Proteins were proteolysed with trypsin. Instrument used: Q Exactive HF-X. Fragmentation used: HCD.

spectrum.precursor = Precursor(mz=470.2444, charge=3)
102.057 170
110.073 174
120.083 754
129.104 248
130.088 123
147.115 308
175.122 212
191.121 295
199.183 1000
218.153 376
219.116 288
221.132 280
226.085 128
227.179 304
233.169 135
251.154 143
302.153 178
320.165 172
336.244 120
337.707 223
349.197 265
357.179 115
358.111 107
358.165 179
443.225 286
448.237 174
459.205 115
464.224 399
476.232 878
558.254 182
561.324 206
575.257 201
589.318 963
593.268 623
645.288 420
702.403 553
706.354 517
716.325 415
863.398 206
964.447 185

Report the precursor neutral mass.
Take the m/z, subtract 1.00728, multiply what remains by 3, and you get 1407.711 Da.

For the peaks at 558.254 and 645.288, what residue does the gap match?
Difference 87.034, in line with serine (S) (residue mass 87.032).

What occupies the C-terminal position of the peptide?
R, that is, arginine.

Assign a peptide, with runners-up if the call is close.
{"IIFATFASN[Deamidated]MHR": "99%"}

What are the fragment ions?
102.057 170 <n/a>
110.073 174 <H immonium>
120.083 754 <F immonium>
129.104 248 <n/a>
130.088 123 <n/a>
147.115 308 <n/a>
175.122 212 <y1>
191.121 295 <n/a>
199.183 1000 <a2>
218.153 376 <n/a>
219.116 288 <n/a>
221.132 280 <n/a>
226.085 128 <n/a>
227.179 304 <b2>
233.169 135 <n/a>
251.154 143 <n/a>
302.153 178 <internal FAT-H2O>
320.165 172 <internal FAT>
336.244 120 <n/a>
337.707 223 <n/a>
349.197 265 <n/a>
357.179 115 <n/a>
358.111 107 <n/a>
358.165 179 <n/a>
443.225 286 <y3>
448.237 174 <n/a>
459.205 115 <n/a>
464.224 399 <n/a>
476.232 878 <n/a>
558.254 182 <y4>
561.324 206 <n/a>
575.257 201 <n/a>
589.318 963 <n/a>
593.268 623 <n/a>
645.288 420 <y5>
702.403 553 <n/a>
706.354 517 <n/a>
716.325 415 <y6>
863.398 206 <y7>
964.447 185 <y8>